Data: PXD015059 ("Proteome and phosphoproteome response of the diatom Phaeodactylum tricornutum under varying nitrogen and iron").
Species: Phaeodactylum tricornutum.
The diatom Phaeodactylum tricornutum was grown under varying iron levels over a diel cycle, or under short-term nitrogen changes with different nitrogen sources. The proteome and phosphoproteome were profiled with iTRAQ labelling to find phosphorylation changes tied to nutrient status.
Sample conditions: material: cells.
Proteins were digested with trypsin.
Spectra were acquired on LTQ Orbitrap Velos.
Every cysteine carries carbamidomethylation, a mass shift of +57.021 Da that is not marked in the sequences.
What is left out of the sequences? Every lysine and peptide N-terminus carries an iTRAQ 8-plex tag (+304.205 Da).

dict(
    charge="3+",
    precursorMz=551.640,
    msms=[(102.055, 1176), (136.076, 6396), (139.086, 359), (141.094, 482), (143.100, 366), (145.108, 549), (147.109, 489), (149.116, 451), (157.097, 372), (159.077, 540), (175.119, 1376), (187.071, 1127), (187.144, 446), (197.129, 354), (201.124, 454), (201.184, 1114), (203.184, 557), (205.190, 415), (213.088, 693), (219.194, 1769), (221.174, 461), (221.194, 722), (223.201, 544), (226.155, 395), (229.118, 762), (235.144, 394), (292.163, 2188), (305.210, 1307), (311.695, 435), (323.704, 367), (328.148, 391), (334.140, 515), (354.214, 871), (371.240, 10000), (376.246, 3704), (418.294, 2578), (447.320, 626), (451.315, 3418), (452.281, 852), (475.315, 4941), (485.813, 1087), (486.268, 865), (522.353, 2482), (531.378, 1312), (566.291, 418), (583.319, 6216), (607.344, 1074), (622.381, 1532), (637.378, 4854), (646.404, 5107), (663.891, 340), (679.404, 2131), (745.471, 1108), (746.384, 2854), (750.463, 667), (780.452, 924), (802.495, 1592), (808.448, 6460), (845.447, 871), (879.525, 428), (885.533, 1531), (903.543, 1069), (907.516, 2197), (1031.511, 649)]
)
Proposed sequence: AVFGEVYPDPVR, very strong
PTMs: only the fixed ones
Elemental formula: C70[13C]7H117N18[15N]O21
Explained intensity: 61%
Bond coverage: 10 of 11
Protein match: Alanine--tRNA ligase (PHATRDRAFT_15186, B7G7J0)
Protein positions: 689-700
Neutral mass: 1651.898 Da
Residues whose order the peaks leave open: P10-V11
Peak identities: 371.240: y3; 808.448: b5; 136.076: Imm-Y; 583.319: y5; 475.315: b2; 376.246: b1; 746.384: y6; 907.516: b6; 292.163: y5++; 679.404: b4; 622.381: b3; 175.119: y1; 305.210: tag ion; 102.055: Imm-E; 187.071: GE internal; 780.452: a5; 354.214: y3-NH3; 845.447: y7; 486.268: y4; 229.118: EV internal; 213.088: PD internal; 1031.511: y9; 447.320: a2; 159.077: GE-CO internal; 334.140: FGE internal; 201.124: EV-CO internal; 879.525: a6; 566.291: y5-NH3; 197.129: PV internal